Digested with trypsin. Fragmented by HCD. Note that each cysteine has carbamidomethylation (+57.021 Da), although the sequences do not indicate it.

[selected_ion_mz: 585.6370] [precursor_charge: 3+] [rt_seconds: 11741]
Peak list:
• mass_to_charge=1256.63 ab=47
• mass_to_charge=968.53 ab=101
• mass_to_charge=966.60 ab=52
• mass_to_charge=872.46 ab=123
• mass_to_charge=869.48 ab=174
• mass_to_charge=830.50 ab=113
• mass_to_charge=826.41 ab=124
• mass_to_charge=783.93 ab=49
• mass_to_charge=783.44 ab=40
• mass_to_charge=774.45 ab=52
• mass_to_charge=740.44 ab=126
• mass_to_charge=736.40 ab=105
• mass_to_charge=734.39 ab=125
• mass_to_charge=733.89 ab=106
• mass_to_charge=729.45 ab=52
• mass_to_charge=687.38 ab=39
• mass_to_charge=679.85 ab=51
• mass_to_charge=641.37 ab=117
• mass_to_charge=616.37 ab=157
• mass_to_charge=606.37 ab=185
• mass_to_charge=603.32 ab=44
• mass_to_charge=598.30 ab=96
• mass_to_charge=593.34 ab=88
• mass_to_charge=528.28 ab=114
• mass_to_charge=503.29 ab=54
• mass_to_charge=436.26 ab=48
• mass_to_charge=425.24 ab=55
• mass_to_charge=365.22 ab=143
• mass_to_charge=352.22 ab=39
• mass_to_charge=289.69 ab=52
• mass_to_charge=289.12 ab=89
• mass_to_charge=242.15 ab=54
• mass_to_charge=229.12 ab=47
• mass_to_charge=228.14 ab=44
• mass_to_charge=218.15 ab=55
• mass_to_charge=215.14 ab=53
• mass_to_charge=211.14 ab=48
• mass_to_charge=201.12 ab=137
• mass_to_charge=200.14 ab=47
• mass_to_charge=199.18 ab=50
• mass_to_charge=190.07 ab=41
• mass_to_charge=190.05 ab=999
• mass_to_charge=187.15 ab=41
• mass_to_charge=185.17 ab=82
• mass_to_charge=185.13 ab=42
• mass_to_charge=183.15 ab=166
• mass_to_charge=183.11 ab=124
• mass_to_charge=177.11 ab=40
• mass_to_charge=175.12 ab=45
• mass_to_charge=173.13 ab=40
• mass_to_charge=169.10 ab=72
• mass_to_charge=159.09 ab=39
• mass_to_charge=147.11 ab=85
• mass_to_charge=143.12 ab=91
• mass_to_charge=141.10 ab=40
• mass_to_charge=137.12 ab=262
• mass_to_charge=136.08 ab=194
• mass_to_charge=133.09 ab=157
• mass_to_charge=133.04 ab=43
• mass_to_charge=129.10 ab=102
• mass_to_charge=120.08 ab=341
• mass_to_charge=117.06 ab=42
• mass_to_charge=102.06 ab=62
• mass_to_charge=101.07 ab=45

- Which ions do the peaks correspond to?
  y1 +K (147.11) | y2 +A (218.15) | y3 +F (365.22) | y3^2 (183.11) | y4 +Y (528.28) | y5 +L (641.37) | y6 +V (740.44) | y7 +E (869.48) | y10 +CQV (1256.63) | y12^2 +PL (733.89) | b1 +[+42.0106]-M[+15.9949] (190.05) | b2 +V (289.12) | y1-H2O (129.10) | y2-H2O (200.14) | y2-NH3 (201.12) | internal PL-CO (183.15) | internal PL (211.14) | internal QV (228.14) | internal VE (229.12) | internal PLCQV (598.30) | imm. Q (101.07) | imm. E (102.06) | imm. F (120.08) | imm. C(cam) (133.04) | imm. Y (136.08) | y12^2+i (734.39)

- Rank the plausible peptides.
  [+42.0106]-M[+15.9949]VPLCQVEVLYFAK
Reliability: 0.99